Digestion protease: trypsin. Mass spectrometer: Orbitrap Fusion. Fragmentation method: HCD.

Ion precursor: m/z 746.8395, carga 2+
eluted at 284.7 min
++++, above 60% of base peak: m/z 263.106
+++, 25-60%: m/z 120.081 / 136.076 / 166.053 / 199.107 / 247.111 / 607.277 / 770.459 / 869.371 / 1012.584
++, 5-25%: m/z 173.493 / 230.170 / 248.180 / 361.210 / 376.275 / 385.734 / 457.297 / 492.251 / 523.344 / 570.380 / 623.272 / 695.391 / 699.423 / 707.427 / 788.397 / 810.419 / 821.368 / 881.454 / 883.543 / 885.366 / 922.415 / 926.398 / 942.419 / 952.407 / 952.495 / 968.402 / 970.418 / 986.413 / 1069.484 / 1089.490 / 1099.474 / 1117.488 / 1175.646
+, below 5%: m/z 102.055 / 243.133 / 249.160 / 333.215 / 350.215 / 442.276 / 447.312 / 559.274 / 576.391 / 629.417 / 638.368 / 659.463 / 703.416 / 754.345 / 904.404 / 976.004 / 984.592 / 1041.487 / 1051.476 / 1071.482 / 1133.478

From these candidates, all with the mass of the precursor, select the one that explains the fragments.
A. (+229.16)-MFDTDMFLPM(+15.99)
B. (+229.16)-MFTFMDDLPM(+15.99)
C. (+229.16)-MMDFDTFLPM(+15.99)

(C)
Matches (b and y ions) = 5 for A, 4 for B and 9 for C.

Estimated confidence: 98%
Marked peaks:
m/z 102.055: y_1-64
m/z 120.081: imm. F
m/z 166.053: y_1
m/z 199.107: y_2-64
m/z 230.170: whole tag
m/z 263.106: y_2
m/z 333.215: a_1
m/z 361.210: b_1
m/z 492.251: b_2
m/z 607.277: b_3
m/z 754.345: b_4
m/z 869.371: b_5
m/z 942.419: a_6
m/z 952.407: b_6-18
m/z 970.418: b_6
m/z 1089.490: a_7
m/z 1099.474: b_7-18
m/z 1117.488: b_7